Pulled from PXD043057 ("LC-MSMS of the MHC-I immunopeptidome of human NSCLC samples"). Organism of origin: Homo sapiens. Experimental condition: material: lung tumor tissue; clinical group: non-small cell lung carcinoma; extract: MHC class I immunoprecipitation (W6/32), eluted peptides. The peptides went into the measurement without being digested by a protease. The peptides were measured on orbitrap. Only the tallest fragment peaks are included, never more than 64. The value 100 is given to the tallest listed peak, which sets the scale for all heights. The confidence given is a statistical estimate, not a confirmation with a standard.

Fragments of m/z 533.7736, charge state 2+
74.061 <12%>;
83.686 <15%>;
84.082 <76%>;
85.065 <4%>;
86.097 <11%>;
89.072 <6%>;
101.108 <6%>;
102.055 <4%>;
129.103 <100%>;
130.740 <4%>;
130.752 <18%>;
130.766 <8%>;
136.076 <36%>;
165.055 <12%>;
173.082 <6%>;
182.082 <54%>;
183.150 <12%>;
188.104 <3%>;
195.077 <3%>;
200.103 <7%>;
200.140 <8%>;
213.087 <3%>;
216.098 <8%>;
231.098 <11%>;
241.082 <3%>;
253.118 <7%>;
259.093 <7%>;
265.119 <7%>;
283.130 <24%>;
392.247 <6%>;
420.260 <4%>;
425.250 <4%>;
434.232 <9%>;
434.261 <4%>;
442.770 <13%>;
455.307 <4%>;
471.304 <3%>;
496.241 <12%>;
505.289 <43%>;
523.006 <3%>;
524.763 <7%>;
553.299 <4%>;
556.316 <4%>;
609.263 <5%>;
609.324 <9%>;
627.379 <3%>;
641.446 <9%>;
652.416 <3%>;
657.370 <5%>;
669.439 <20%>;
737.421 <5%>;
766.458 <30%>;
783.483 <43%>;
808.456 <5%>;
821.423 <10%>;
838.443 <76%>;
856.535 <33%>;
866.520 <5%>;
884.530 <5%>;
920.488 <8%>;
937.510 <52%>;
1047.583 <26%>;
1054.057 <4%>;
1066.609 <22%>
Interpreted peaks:
immonium K-NH3 84.082
y1 182.082
y8 937.510
immonium Y 136.076
y4 496.241
immonium L/I 86.097
a2 231.098
y5 609.324
b8-H2O^2+ 434.232
parent-H2O^2+ 524.763
b2 259.093
y2 253.118
immonium K 101.108
y7 808.456
y6 737.421
b5-H2O 553.299
a1 102.055
b2-H2O 241.082
Best candidate: EEAKIKDAY, 0.99
Calculated mass: 1065.5342 Da
Precursor mass error: -1.5 ppm
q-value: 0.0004
From protein: ADP-ribosylation factor-binding protein GGA3 (GGA3, Q9NZ52)
Position in protein: 127-135
Protein's organism: Homo sapiens